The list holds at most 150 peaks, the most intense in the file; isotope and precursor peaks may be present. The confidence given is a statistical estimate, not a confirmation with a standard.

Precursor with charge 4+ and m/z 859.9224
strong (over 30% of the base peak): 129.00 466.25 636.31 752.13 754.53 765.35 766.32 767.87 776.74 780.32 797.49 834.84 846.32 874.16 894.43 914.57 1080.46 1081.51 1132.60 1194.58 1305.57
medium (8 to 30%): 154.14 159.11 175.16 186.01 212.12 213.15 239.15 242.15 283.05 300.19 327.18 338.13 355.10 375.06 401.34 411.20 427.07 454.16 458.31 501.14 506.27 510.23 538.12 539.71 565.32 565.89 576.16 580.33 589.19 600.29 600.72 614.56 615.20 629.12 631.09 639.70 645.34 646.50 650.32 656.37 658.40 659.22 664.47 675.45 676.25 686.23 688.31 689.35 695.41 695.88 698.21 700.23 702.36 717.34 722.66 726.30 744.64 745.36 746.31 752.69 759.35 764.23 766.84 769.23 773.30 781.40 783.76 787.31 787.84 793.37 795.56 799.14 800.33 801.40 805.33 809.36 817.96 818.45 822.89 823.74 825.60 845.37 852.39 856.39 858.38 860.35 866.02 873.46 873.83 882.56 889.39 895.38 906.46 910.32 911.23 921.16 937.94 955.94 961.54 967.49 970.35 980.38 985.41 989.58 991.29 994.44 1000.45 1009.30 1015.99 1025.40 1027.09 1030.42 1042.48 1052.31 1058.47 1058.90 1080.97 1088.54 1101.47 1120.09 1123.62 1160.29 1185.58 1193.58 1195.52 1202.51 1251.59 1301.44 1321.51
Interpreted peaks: 175.16 -> y1, 338.13 -> y2, 466.25 -> y4, 565.32 -> y5, 636.31 -> y6, 765.35 -> y7, 894.43 -> y8, 1080.46 -> y9, 1194.58 -> y10, 242.15 -> b2, 822.89 -> b15^2, 1305.57 -> y11-NH3, 159.11 -> immonium W, 766.32 -> y7 M+1, 895.38 -> y8 M+1, 1195.52 -> y10 M+1
Proposed sequence: IKPNSPDVYHHLGDALTQQQNWEEAVGAYR
Conf.: very high, 99%
Mods: none
Molecular formula: C152H226N44O48
Backbone bonds with an ion: 11 of 29
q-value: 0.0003
From protein: Glycosyl transferase, family 2 (Tery_1492, Q115P5)
Residues: 279-308
Protein's organism: Trichodesmium erythraeum
Precursor neutral mass: 3435.660 Da

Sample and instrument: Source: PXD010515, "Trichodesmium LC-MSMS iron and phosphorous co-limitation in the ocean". The sample is from Trichodesmium erythraeum IMS101. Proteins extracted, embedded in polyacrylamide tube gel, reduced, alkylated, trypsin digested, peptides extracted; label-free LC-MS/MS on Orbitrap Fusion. Experimental condition: strain: IMS101. Proteolysis: trypsin. MS used: Orbitrap Fusion. Low-resolution MS/MS; allow 0.5 m/z on fragment masses.